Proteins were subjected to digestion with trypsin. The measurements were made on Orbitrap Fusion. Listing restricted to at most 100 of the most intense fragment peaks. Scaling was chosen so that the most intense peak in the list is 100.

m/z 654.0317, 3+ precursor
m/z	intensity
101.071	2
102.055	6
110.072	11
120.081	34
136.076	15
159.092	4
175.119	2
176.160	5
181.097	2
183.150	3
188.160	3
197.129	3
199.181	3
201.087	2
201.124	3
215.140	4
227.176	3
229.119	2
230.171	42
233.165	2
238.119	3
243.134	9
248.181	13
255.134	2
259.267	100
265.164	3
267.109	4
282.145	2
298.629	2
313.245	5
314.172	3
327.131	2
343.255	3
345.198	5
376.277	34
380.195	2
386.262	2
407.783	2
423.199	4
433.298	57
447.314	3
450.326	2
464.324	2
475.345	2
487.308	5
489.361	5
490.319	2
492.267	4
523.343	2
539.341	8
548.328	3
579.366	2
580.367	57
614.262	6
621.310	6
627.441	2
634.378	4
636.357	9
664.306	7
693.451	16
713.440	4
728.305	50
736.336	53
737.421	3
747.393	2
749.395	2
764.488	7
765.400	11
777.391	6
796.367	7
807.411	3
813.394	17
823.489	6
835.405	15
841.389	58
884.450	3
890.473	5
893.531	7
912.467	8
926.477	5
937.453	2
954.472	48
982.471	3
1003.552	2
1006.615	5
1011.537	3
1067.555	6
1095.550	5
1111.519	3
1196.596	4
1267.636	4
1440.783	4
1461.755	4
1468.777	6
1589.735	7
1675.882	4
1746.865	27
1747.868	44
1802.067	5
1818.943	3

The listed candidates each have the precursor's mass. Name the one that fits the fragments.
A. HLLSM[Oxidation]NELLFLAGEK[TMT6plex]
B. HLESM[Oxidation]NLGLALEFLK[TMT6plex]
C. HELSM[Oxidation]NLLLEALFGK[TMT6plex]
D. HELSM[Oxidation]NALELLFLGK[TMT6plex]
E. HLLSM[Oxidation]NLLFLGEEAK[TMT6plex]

Candidate C. Number of matched b and y ions: 6 for A, 6 for B, 16 for C, 8 for D and 2 for E.

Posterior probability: 99%
Fragment ions:
376.277 → y1
433.298 → y2
580.367 → y3
693.451 → y4
764.488 → y5
893.531 → y6
1006.615 → y7
267.109 → b2
380.195 → b3
614.262 → b5
728.305 → b6
841.389 → b7
954.472 → b8
1067.555 → b9
1196.596 → b10
1267.636 → b11
298.629 → b5-H2O 2+
664.306 → b6-CH4SO
777.391 → b7-CH4SO
890.473 → b8-CH4SO
937.453 → b8-NH3
813.394 → a7
926.477 → a8
199.181 → internal LL-CO
201.087 → internal EA
201.124 → internal LS
215.140 → internal EL-CO
227.176 → internal LL
243.134 → internal EL
314.172 → internal LEA
102.055 → E immonium
110.072 → H immonium
120.081 → F immonium
230.171 → whole tag